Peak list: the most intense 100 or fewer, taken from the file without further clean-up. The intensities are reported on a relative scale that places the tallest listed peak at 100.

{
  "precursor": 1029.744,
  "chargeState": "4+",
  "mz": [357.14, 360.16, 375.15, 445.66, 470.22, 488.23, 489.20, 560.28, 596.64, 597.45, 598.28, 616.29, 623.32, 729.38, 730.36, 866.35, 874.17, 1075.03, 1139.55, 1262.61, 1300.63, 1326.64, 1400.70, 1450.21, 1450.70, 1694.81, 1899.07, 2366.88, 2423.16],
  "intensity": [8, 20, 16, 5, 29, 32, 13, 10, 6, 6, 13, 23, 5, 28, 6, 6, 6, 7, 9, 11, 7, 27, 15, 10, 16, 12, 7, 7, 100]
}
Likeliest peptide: SGETLQIMDLETFEVFETSSVEDEIKDKLQDNVNGR [60%]
Peak assignments: 2423.16 = y(21)+, 1450.21 = y(25)++, 375.15 = b(4)+, 488.23 = b(5)+ +L, 616.29 = b(6)+ +Q, 729.38 = b(7)+ +I, 357.14 = b(4)-H2O+, 470.22 = b(5)-H2O+, 598.28 = b(6)-H2O+, 360.16 = internal IMD

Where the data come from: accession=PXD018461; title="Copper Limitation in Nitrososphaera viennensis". Taxon: Nitrososphaera viennensis EN76. Sample details: strain: EN76; material: cells; treatment: copper limitation (TETA chelator); time: 13 days; extract: TRIzol protein extract. Protease used: trypsin. Acquisition instrument: Q Exactive Plus. Note that fragments of known charge are reported as if singly charged.